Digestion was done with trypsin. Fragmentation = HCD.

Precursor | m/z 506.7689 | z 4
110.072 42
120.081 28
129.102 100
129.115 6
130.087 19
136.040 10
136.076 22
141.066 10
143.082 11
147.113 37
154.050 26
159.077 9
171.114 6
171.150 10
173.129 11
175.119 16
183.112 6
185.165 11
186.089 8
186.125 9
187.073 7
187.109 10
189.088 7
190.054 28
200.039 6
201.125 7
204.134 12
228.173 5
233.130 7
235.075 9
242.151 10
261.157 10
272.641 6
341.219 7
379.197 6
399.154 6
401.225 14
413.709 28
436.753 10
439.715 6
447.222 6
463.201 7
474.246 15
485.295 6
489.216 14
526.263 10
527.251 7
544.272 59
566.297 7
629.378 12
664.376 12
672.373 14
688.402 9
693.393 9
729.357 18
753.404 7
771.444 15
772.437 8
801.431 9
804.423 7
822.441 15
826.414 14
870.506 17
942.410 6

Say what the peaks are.
110.07 imm(H), 129.10 y_1-H2O, 130.09 y_1-NH3, 147.11 y_1, 235.08 b_2, 242.15 internal GAL, 261.16 y_2, 272.64 y_5^2, 341.22 internal VGAL, 447.22 y_4, 463.20 b_9-NH3^2, 485.30 y_9^2, 526.26 y_5-H2O, 527.25 y_5-NH3, 544.27 y_5, 672.37 y_6, 771.44 y_7, 772.44 y_15-NH3^2, 870.51 y_8, 942.41 b_9

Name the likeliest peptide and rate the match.
SM(+15.99)TQHNVGALVVVKPGENK (0.99)

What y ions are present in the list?
y1, y2, y4, y5, y6, y7, y8 and y9.

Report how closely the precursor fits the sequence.
Error in ppm: -2.7 (calculated m/z 506.7703).

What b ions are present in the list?
b2 and b9.

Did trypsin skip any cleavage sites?
No, none.